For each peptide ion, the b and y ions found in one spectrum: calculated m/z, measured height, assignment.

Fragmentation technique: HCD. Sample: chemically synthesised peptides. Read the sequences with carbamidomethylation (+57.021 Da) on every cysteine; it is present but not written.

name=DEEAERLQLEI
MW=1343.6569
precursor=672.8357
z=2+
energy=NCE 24
ProductMz	RA	ion
132.10	235	y1
245.08	630	b2
261.14	353	y2
374.12	359	b3
374.23	318	y3
422.20	30	b7^2
445.16	139	b4
486.23	529	b8^2
502.29	97	y4
542.77	684	b9^2
574.20	60	b5
607.29	607	b10^2
615.37	41	y5
730.30	178	b6
771.47	142	y6
843.38	330	b7
900.51	206	y7
971.44	999	b8
1084.53	999	b9
1100.59	221	y9
1213.57	333	b10

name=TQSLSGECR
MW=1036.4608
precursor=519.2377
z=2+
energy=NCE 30
ProductMz	RA	ion
175.12	43	y1
230.11	456	b2
317.15	113	b3
521.21	125	y4
608.25	380	y5
721.33	233	y6
808.36	999	y7

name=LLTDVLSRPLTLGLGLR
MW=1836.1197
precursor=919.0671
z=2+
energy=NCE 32
ProductMz	RA	ion
175.12	380	y1
227.18	162	b2
345.22	40	y3
443.25	129	b4
458.31	31	y4
498.30	32	b9^2
515.33	80	y5
542.32	115	b5
591.87	39	y11^2
628.41	33	y6
648.41	50	y12^2
655.40	32	b6
697.95	999	y13^2
729.46	33	y7
746.96	23	b14^2
755.46	38	y14^2
805.98	43	y15^2
862.53	26	y16^2
898.54	207	b8
939.60	486	y9
1108.67	23	b10
1209.72	31	b11
1295.82	32	y12
1322.80	28	b12
1379.83	36	b13
1492.91	90	b14
1549.93	27	b15
1663.02	108	b16

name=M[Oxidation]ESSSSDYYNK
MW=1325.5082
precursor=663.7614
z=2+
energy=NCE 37
ProductMz	RA	ion
147.11	285	y1
261.16	999	y2
277.09	701	b2
364.12	206	b3
424.22	597	y3
451.15	22	b4
587.28	460	y4
702.31	159	y5
740.24	43	b7
789.34	241	y6
876.37	225	y7
903.30	16	b8
963.41	247	y8
1050.44	317	y9
1179.48	38	y10

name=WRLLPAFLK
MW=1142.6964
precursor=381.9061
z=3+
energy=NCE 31
ProductMz	RA	ion
147.11	393	y1
204.14	8	y3^2
228.64	50	b3^2
260.20	402	y2
288.18	389	y5^2
333.71	48	b5^2
343.19	999	b2
407.27	387	y3
456.27	825	b3
478.30	456	y4
569.36	560	b4
575.36	699	y5
737.45	41	b6

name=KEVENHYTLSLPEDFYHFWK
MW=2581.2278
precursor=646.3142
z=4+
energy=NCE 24
ProductMz	RA	ion
147.11	102	y1
258.14	24	b2
309.16	50	y4^2
333.19	110	y2
357.21	16	b3
369.18	329	b6^2
390.70	59	y5^2
423.53	10	y9^3
450.71	374	b7^2
464.23	179	y6^2
471.25	9	b12^3
480.26	99	y3
486.26	31	b4
501.24	236	b8^2
521.74	137	y7^2
552.60	17	b14^3
557.78	126	b9^2
600.30	35	b5
601.30	282	b10^2
601.62	18	b15^3
615.97	31	y14^3
617.32	158	y4
634.79	999	y9^2
657.84	355	b11^2
661.65	47	y15^3
691.33	91	y10^2
699.67	63	y16^3
701.67	70	b17^3
734.85	142	y11^2
737.36	196	b6
742.68	24	y17^3
750.69	56	b18^3
770.89	47	b13^2
775.70	114	y18^3
780.38	135	y5
791.39	120	y12^2
812.71	52	b19^3
818.72	207	y19^3
828.40	144	b14^2
841.91	312	y13^2
901.93	46	b15^2
923.45	80	y14^2
927.45	48	y6
983.47	18	b16^2
1042.48	82	y7
1171.52	36	y8
1268.57	172	y9
1314.67	31	b11

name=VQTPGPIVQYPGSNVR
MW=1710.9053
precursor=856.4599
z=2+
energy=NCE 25
ProductMz	RA	ion
175.12	46	y1
228.13	133	b2
329.18	110	b3
615.34	24	y11^2
629.34	165	y6
692.37	999	y13^2
742.90	422	y14^2
792.40	118	y7
920.46	120	y8
1019.53	95	y9
1229.66	54	y11
1286.69	39	y12
1383.74	187	y13
1484.79	47	y14

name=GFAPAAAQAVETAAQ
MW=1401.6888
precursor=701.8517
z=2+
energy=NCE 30
ProductMz	RA	ion
147.08	999	y1
205.10	227	b2
218.11	495	y2
276.13	139	b3
289.15	85	y3
390.20	72	y4
444.22	70	b5
515.26	118	b6
519.24	75	y5
586.30	68	b7
618.31	32	y6
689.35	20	y7
714.36	54	b8
785.39	56	b9
817.41	23	y8
884.46	67	b10
888.44	13	y9
1013.51	42	b11
1114.55	23	b12
1127.57	43	y12
1256.63	50	b14

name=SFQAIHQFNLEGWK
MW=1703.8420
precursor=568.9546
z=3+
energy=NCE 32
ProductMz	RA	ion
147.11	330	y1
235.11	450	b2
333.19	142	y2
363.17	93	b3
390.21	415	y3
434.20	74	b4
519.26	206	y4
579.79	999	y9^2
632.34	173	y5
636.33	165	y10^2
671.85	411	y11^2
684.35	25	b6
735.88	400	y12^2
746.38	247	y6
809.41	73	y13^2
893.45	414	y7
1021.51	460	y8
1073.52	22	b9
1158.57	279	y9
1271.65	62	y10
1342.69	24	y11